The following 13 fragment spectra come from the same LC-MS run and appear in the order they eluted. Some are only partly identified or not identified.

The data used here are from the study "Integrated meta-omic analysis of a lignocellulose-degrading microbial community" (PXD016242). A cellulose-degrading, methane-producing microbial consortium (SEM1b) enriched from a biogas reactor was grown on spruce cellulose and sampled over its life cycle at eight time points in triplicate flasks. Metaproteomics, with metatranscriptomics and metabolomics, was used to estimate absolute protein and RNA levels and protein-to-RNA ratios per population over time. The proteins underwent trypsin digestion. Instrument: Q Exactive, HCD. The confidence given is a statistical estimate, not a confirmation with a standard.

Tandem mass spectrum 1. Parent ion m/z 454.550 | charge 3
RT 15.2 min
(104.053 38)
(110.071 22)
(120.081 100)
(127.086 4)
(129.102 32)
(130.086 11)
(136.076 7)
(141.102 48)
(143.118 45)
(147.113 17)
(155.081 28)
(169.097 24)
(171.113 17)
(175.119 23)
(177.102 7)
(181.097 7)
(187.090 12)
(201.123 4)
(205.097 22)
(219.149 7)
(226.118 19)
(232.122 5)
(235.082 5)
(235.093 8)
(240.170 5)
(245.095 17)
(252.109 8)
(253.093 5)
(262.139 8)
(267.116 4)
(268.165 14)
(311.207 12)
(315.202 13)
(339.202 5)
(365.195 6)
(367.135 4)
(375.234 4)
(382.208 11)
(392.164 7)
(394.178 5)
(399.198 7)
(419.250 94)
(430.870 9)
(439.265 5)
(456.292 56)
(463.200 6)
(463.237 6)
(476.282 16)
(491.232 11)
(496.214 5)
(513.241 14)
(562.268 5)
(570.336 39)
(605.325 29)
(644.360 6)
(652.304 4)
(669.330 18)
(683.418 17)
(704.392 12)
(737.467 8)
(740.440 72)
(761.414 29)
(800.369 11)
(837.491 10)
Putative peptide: APM(+15.99)FVMGVNHDK, 0.98
What each peak is: 104.053 -> immonium M; 110.071 -> immonium H; 120.081 -> immonium F; 129.102 -> y1-H2O; 130.086 -> y1-NH3; 141.102 -> a2; 147.113 -> y1; 169.097 -> b2; 262.139 -> y2; 367.135 -> internal NHD; 392.164 -> internal PM(+15.99)F; 394.178 -> internal M(+15.99)FV; 399.198 -> y3; 430.870 -> y11^3+; 463.200 -> b4; 491.232 -> internal PM(+15.99)FV; 496.214 -> y4-NH3; 513.241 -> y4; 562.268 -> b5; 652.304 -> y6-NH3; 669.330 -> y6; 800.369 -> y7

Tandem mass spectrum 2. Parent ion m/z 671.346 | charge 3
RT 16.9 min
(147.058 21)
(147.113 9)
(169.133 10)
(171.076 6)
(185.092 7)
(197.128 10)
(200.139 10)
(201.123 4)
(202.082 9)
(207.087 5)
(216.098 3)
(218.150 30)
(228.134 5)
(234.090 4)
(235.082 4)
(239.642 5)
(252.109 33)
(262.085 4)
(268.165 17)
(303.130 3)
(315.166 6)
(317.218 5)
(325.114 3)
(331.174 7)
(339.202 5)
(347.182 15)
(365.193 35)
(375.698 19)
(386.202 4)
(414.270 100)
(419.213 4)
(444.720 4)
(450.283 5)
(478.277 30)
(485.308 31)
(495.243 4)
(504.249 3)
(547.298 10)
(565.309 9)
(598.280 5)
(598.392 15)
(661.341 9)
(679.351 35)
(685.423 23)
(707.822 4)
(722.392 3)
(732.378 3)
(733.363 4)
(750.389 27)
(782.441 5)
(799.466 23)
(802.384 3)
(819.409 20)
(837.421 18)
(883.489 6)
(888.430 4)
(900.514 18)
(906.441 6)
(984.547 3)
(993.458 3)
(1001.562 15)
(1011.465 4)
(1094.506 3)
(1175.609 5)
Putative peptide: HNIISNASC(+71.04)TTNSLAPVAK, 0.90
What each peak is: 147.113 -> y1; 169.133 -> internal PV-CO; 197.128 -> internal PV; 200.139 -> y2-H2O; 201.123 -> y2-NH3; 202.082 -> internal SN; 216.098 -> internal TN; 218.150 -> y2; 228.134 -> internal NI; 234.090 -> internal SC(+71.04)-CO; 235.082 -> b2-NH3; 239.642 -> b4^2+; 252.109 -> b2; 262.085 -> internal SC(+71.04); 268.165 -> internal APV; 303.130 -> internal TNS; 315.166 -> internal ISN; 317.218 -> y3; 331.174 -> b6-H2O^2+; 339.202 -> internal APVA; 347.182 -> b3-H2O; 365.193 -> b3; 375.698 -> b7^2+; 386.202 -> internal ISNA; 414.270 -> y4; 419.213 -> b8^2+; 450.283 -> a4; 478.277 -> b4; 485.308 -> y5; 547.298 -> b5-H2O; 565.309 -> b5; 598.280 -> b11-H2O^2+; 598.392 -> y6; 661.341 -> b6-H2O; 679.351 -> b6; 685.423 -> y7; 707.822 -> b13^2+; 722.392 -> a7; 732.378 -> b7-H2O; 733.363 -> b7-NH3; 750.389 -> b7; 782.441 -> y8-NH3; 799.466 -> y8; 819.409 -> b8-H2O; 837.421 -> b8; 883.489 -> y9-NH3; 900.514 -> y9; 993.458 -> b9-H2O; 1001.562 -> y10; 1011.465 -> b9; 1094.506 -> b10-H2O; 1175.609 -> y11

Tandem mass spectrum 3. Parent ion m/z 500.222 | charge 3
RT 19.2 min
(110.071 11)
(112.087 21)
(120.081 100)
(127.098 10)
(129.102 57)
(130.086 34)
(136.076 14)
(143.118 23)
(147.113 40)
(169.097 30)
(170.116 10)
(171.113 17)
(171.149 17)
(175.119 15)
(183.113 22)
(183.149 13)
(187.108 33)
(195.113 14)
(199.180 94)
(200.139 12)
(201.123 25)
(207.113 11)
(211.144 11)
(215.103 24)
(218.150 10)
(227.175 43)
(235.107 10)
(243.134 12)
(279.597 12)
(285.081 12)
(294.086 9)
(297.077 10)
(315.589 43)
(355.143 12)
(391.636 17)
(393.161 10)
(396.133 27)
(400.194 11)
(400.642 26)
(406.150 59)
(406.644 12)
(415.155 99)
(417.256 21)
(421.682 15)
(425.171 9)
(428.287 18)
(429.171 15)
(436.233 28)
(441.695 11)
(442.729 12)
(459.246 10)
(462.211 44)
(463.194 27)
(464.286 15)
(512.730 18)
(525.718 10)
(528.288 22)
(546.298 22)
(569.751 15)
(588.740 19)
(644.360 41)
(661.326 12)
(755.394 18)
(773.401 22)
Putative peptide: no reliable match

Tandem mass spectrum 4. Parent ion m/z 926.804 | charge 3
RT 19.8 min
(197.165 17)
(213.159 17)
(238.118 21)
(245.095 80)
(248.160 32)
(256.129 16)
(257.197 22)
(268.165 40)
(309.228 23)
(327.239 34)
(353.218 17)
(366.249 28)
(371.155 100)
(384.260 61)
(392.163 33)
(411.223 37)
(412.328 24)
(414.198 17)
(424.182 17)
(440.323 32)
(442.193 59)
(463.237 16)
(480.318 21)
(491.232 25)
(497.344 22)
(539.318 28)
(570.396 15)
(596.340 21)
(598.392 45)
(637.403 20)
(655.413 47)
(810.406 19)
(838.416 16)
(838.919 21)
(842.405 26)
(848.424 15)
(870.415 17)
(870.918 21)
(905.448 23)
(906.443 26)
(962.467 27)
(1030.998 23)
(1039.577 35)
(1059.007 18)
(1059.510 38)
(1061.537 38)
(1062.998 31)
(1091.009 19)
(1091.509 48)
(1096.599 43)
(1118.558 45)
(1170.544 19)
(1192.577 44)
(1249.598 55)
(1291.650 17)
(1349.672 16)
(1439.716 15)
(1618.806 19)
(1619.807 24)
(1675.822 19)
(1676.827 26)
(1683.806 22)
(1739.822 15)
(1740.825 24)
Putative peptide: KVVISAPSADAPM(+15.99)FVMGVNH(+57.02)DKYTK, 0.35 / KVVISAPSADAPM(+15.99)FVMGVNHDK(+57.02)YTK, 0.30
Positional isomers that this scan does not fully resolve.
What each peak is, assuming the first: 238.118 -> internal SAP-H2O; 248.160 -> y2; 256.129 -> internal SAP; 309.228 -> b3-H2O; 327.239 -> b3; 371.155 -> internal PSAD; 392.163 -> internal PM(+15.99)F; 411.223 -> y3; 412.328 -> a4; 440.323 -> b4; 442.193 -> internal PSADA; 491.232 -> internal PM(+15.99)FV; 539.318 -> y4; 570.396 -> a6; 598.392 -> b6; 838.416 -> y14-CH4SO^2+; 838.919 -> y14-CH4SO^2+ iso1; 848.424 -> y6; 870.415 -> y14^2+; 870.918 -> y14^2+ iso1; 962.467 -> y7; 1039.577 -> b11; 1059.007 -> y19-CH4SO^2+; 1059.510 -> y19-CH4SO^2+ iso1; 1061.537 -> y8; 1091.009 -> y19^2+; 1118.558 -> y9; 1249.598 -> y10; 1675.822 -> y14-CH4SO; 1676.827 -> y14-CH4SO iso1; 1739.822 -> y14; 1740.825 -> y14 iso1

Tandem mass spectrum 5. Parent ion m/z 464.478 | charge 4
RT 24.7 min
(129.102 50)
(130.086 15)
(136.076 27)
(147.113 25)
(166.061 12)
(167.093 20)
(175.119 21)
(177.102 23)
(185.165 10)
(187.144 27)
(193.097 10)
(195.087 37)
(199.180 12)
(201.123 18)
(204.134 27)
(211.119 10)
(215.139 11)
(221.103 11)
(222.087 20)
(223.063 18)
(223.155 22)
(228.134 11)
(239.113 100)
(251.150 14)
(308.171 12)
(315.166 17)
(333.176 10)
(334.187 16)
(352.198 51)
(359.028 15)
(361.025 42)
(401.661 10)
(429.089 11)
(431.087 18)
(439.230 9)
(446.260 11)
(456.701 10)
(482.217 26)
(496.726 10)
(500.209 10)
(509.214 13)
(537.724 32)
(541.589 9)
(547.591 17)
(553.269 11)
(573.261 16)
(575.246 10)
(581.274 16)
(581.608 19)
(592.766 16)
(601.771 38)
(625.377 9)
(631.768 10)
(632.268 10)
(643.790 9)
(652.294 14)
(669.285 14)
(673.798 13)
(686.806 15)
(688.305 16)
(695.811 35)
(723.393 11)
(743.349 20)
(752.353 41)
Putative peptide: ITHISTGGGASLEFLEGK with a calcium ion in place of two protons (+37.947 Da); the site is not settled, 0.90
What each peak is: 129.102 -> y1-H2O; 130.086 -> y1-NH3; 147.113 -> y1; 167.093 -> y3^2+; 187.144 -> a2; 204.134 -> y2; 215.139 -> b2; 315.166 -> y3-H2O; 333.176 -> y3; 334.187 -> b3-H2O; 352.198 -> b3; 439.230 -> b10-H2O^2+; 446.260 -> y4; 547.591 -> y16^3+; 573.261 -> y11^2+; 581.274 -> y17^3+; 581.608 -> y17^3+ iso1; 592.766 -> y12-H2O^2+; 601.771 -> y12^2+; 652.294 -> y13^2+; 686.806 -> y14-H2O^2+; 695.811 -> y14^2+; 743.349 -> y15-H2O^2+; 752.353 -> y15^2+

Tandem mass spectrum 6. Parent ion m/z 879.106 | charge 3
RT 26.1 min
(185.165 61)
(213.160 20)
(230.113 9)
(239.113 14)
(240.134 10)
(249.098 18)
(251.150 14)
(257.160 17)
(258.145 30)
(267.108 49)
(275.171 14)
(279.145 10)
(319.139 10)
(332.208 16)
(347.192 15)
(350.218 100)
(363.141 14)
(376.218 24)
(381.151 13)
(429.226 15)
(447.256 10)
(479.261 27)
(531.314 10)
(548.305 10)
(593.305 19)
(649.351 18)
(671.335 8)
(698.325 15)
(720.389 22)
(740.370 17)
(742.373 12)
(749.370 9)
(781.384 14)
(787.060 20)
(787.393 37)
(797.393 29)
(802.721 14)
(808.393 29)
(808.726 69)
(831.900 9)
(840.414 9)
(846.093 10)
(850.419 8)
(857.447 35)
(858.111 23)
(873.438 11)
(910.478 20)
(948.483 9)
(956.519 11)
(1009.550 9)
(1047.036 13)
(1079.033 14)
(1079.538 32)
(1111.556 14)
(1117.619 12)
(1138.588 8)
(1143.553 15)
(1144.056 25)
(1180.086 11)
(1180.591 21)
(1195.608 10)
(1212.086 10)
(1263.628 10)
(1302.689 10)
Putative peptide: unidentified

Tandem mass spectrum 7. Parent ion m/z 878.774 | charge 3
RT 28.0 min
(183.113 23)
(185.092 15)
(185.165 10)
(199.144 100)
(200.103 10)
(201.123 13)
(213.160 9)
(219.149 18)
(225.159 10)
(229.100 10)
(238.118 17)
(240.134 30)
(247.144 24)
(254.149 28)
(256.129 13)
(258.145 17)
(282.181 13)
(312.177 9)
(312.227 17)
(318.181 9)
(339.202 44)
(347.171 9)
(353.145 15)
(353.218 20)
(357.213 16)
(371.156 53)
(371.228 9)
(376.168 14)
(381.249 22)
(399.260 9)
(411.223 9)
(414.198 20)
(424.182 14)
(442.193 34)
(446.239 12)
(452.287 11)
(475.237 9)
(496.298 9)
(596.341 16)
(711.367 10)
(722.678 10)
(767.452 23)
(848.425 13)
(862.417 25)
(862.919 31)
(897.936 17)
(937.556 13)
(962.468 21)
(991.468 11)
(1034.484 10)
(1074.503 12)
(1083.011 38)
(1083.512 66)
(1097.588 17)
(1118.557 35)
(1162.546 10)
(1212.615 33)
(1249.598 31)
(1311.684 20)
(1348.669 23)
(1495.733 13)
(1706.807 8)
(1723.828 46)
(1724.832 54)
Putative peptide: VVISAPSADAPMFVMGVNHDK(+57.02)YTK, 0.75
What each peak is: 199.144 -> b2; 238.118 -> internal SAP-H2O; 256.129 -> internal SAP; 312.227 -> b3; 371.156 -> internal PSAD; 371.228 -> internal VISA; 376.168 -> internal PMF; 381.249 -> b4-H2O; 399.260 -> b4; 411.223 -> y3; 442.193 -> internal PSADA; 452.287 -> b5-H2O; 475.237 -> internal PMFV; 596.341 -> y4; 711.367 -> y5; 848.425 -> y6; 862.417 -> y14^2+; 862.919 -> y14^2+ iso1; 897.936 -> y15^2+; 962.468 -> y7; 1034.484 -> y18^2+; 1074.503 -> y19-NH3^2+; 1083.011 -> y19^2+; 1083.512 -> y19^2+ iso1; 1118.557 -> y9; 1249.598 -> y10; 1348.669 -> y11; 1495.733 -> y12; 1706.807 -> y14-NH3; 1723.828 -> y14; 1724.832 -> y14 iso1

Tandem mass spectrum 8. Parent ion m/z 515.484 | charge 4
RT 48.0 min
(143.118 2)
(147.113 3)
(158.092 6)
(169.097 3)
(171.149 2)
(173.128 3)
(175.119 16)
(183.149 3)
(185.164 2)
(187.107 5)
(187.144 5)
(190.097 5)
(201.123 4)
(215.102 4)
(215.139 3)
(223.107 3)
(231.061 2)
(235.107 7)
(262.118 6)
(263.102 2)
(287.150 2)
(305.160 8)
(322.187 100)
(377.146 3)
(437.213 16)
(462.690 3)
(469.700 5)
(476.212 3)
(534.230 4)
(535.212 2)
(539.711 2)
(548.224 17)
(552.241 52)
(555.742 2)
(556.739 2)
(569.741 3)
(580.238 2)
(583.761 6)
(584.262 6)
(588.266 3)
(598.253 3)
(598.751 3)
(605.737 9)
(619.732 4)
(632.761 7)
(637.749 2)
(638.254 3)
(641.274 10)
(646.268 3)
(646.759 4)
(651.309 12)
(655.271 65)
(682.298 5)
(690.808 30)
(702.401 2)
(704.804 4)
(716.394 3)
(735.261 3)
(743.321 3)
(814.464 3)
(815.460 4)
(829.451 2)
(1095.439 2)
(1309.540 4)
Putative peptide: VDFNVPLDAEGNVVDDFR plus a calcium ion in place of two protons (+37.947 Da), site not determined, 0.90
What each peak is: 158.092 -> y1-NH3; 175.119 -> y1; 187.107 -> a2; 215.102 -> b2; 231.061 -> internal DD; 235.107 -> internal DF-CO; 262.118 -> internal FN; 263.102 -> internal DF; 305.160 -> y2-NH3; 322.187 -> y2; 377.146 -> internal DFN; 437.213 -> y3; 476.212 -> b4; 534.230 -> y4-H2O; 535.212 -> y4-NH3; 552.241 -> y4; 637.749 -> y11^2+; 638.254 -> y11^2+ iso1; 651.309 -> y5; 1309.540 -> b12

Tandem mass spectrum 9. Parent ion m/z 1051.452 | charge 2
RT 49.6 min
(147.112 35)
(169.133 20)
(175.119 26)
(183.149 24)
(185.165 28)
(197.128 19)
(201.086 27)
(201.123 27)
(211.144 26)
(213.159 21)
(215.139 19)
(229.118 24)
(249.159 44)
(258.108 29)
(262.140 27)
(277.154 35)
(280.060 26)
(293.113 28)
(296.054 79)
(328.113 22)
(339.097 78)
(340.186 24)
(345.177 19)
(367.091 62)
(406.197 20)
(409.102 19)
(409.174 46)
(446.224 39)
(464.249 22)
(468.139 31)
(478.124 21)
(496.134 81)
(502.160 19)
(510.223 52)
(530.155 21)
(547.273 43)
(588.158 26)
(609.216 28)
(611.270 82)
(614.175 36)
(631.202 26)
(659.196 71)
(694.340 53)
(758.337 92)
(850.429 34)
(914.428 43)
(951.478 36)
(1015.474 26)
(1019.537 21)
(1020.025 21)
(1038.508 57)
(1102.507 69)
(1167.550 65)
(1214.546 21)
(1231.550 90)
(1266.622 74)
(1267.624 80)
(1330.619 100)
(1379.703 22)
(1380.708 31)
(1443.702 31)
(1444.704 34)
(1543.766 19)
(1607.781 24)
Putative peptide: SC(+47.98)GAEYIVESTGVFTTM(+15.99)DK, 0.85
What each peak is: 147.112 -> y1; 185.165 -> internal IV-CO; 201.086 -> internal AE; 201.123 -> internal VE-CO; 213.159 -> internal IV; 229.118 -> internal VE; 249.159 -> internal YI-CO; 258.108 -> internal GAE; 262.140 -> y2; 277.154 -> internal YI; 280.060 -> internal C(+47.98)GA; 293.113 -> internal EY; 296.054 -> b3; 339.097 -> a4; 345.177 -> y3-CH4SO; 367.091 -> b4; 406.197 -> internal EYI; 409.102 -> internal C(+47.98)GAE; 409.174 -> y3; 446.224 -> y4-CH4SO; 468.139 -> a5; 478.124 -> b5-H2O; 496.134 -> b5; 510.223 -> y4; 547.273 -> y5-CH4SO; 611.270 -> y5; 631.202 -> a6; 659.196 -> b6; 694.340 -> y6-CH4SO; 758.337 -> y6; 850.429 -> y8-CH4SO; 914.428 -> y8; 951.478 -> y9-CH4SO; 1015.474 -> y9; 1038.508 -> y10-CH4SO; 1102.507 -> y10; 1167.550 -> y11-CH4SO; 1231.550 -> y11; 1266.622 -> y12-CH4SO; 1267.624 -> y12-CH4SO iso1; 1330.619 -> y12; 1379.703 -> y13-CH4SO; 1380.708 -> y13-CH4SO iso1; 1443.702 -> y13; 1444.704 -> y13 iso1

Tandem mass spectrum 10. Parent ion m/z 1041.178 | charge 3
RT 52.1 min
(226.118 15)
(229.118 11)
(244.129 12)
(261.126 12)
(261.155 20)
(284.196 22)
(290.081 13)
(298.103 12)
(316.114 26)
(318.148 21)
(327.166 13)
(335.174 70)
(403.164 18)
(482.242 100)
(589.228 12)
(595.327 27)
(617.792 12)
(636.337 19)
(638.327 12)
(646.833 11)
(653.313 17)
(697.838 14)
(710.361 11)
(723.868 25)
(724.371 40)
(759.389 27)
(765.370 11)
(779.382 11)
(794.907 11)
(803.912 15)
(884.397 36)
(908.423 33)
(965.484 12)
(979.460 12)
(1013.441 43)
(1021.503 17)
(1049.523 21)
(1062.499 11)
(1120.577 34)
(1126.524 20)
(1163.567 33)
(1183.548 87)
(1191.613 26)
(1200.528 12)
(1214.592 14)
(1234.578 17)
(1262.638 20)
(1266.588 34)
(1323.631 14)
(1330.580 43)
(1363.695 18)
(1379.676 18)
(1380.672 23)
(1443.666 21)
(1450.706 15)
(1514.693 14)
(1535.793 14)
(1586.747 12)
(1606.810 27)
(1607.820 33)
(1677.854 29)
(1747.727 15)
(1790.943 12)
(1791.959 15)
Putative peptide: VIAETGAGQHGVATATAAALM(+15.99)GLEC(+57.02)EIFMGK isolated at M+1, 0.99
What each peak is: 226.118 -> internal ATA-H2O; 244.129 -> internal ATA; 261.126 -> internal LM(+15.99); 284.196 -> b3; 290.081 -> internal EC(+57.02); 318.148 -> y3-NH3; 335.174 -> y3; 403.164 -> internal LEC(+57.02); 482.242 -> y4; 595.327 -> y5; 646.833 -> b14^2+; 723.868 -> b16-H2O^2+; 724.371 -> y6; 759.389 -> b17-H2O^2+; 794.907 -> b18-H2O^2+; 803.912 -> b18^2+; 884.397 -> y7; 1013.441 -> y8; 1021.503 -> b11; 1120.577 -> b12; 1126.524 -> y9; 1183.548 -> y10; 1191.613 -> b13; 1266.588 -> y11-CH4SO; 1330.580 -> y11; 1363.695 -> b15; 1379.676 -> y12-CH4SO; 1380.672 -> y12-CH4SO iso1; 1443.666 -> y12; 1450.706 -> y13-CH4SO; 1514.693 -> y13; 1535.793 -> b17; 1606.810 -> b18; 1607.820 -> b18 iso1; 1677.854 -> b19; 1790.943 -> b20; 1791.959 -> b20 iso1

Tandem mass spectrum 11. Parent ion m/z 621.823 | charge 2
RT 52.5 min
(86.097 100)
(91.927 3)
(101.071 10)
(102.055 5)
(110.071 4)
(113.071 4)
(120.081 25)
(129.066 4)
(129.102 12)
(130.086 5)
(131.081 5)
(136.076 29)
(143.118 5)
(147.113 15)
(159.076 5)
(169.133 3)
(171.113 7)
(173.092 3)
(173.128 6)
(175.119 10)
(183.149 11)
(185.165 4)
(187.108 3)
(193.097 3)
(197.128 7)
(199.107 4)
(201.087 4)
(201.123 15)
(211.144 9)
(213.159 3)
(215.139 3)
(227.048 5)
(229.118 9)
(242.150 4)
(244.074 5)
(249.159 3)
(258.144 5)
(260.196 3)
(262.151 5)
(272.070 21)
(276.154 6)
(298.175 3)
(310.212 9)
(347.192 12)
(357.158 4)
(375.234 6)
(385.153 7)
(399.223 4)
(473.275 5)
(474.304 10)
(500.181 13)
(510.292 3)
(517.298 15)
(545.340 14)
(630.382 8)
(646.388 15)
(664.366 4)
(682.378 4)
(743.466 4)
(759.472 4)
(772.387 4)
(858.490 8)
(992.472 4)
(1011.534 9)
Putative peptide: C(+57.02)Q(-17.03)IDLIGIAEK, 0.75
What each peak is: 86.097 -> immonium L/I; 102.055 -> immonium E; 129.102 -> y1-H2O; 130.086 -> y1-NH3; 143.118 -> internal IG-CO; 147.113 -> y1; 171.113 -> internal IG; 173.092 -> internal AE-CO; 201.087 -> internal AE; 201.123 -> internal ID-CO; 229.118 -> internal ID; 242.150 -> internal GIA; 244.074 -> a2; 258.144 -> y2-H2O; 272.070 -> b2; 276.154 -> y2; 347.192 -> y3; 357.158 -> a3; 385.153 -> b3; 399.223 -> internal DLIG; 500.181 -> b4; 517.298 -> y5; 630.382 -> y6; 743.466 -> y7; 858.490 -> y8

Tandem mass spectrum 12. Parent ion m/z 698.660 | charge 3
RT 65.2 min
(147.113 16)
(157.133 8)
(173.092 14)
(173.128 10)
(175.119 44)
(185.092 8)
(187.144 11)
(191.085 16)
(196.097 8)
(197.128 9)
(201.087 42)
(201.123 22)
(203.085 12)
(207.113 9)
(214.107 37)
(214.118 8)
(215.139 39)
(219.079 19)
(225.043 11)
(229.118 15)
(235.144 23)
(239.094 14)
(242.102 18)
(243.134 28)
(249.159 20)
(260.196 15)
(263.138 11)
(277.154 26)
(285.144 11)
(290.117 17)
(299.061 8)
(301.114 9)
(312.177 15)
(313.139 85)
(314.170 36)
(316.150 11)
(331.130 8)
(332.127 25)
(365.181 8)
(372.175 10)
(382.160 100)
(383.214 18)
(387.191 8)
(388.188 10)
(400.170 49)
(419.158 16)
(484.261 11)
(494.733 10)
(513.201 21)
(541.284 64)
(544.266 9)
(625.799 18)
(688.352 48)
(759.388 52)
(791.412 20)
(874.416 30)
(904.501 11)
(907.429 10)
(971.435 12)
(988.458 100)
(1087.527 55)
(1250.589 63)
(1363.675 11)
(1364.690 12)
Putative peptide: unknown

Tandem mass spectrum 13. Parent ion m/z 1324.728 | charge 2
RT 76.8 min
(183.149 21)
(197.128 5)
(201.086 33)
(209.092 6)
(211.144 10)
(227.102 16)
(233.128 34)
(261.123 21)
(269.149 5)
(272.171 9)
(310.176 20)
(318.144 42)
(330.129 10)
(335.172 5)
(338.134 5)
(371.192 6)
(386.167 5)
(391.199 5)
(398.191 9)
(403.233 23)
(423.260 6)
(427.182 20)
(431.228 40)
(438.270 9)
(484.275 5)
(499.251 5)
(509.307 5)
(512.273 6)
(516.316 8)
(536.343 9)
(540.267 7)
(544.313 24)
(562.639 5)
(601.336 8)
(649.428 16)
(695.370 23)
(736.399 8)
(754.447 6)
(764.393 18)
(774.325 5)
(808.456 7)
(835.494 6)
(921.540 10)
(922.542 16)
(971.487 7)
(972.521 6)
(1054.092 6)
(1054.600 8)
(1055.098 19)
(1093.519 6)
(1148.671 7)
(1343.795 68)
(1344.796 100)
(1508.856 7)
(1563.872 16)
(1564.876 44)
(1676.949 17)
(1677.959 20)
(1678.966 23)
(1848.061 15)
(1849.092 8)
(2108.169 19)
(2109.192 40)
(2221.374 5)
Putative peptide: AEEPLPYGLLGYPVLQ(+0.98)AADILLYK isolated at M+1, 0.50 / AEEPLPYGLLGYPVLQAADILLYK isolated at M+2, 0.40
A deamidated peptide is hard to tell from a heavier isotope of the unmodified one.
What each peak is, assuming the first: 201.086 -> b2; 310.176 -> y2; 318.144 -> internal PYG; 330.129 -> b3; 371.192 -> internal AADI; 423.260 -> y3; 427.182 -> b4; 431.228 -> internal LPYG; 512.273 -> a5; 536.343 -> y4; 540.267 -> b5; 544.313 -> internal PYGLL; 601.336 -> internal PYGLLG; 649.428 -> y5; 835.494 -> y7; 1054.600 -> y19^2+; 1055.098 -> y19^2+ iso1; 1148.671 -> y10; 1344.796 -> y12; 1564.876 -> y14; 1677.959 -> y15; 1678.966 -> y15 iso1; 1848.061 -> y17; 2108.169 -> y19